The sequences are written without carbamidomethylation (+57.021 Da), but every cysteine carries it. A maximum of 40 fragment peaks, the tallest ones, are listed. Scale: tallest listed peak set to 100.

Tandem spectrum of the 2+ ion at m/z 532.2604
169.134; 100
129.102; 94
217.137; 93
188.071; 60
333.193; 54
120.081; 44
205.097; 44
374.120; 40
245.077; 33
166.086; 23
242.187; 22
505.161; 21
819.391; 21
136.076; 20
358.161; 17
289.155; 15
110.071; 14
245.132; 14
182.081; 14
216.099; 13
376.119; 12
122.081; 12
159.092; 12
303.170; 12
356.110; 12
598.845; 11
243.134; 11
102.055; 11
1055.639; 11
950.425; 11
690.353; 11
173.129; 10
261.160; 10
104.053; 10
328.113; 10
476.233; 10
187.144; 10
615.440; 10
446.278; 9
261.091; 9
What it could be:
1) IMEDELKW | 99%
Modifications: none
Calculated monoisotopic mass: 1062.5056 Da
Matched intensity: 40%
Bond coverage: 6 of 7
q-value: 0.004
Source protein: SURF6 homolog gldi-11 (gldi-11, Q23525)
Location: 384-391
Protein's organism: Caenorhabditis elegans
Cleavage: one end was not made by the enzyme
Residues the ladder does not order: D4-E5
Marked peaks:
a2	217.137
y2	333.193
y1	205.097
internal EDE	374.120
internal MEDE	505.161
y6	819.391
internal DEL	358.161
b2	245.132
internal MED	376.119
imm. W	159.092
internal EDE-H2O	356.110
imm. E	102.055
y7	950.425
y5	690.353
imm. M	104.053
y3	446.278

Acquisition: Taxon: Caenorhabditis elegans. The sample: strain: syp-4::ha(ie29); gfp::cosa-1(meIs8); genotype: HA-tagged SYP-4, GFP-tagged COSA-1; material: meiotic nuclei from germline; time: young adult (48 hours after L1); medium: peptone-enriched nematode growth medium with E. coli OP50; treatment: bait: anti-HA antibody (SYP-4::HA); extract: anti-HA immunoprecipitation, in-gel digestion. The enzyme used for digestion was chymotrypsin.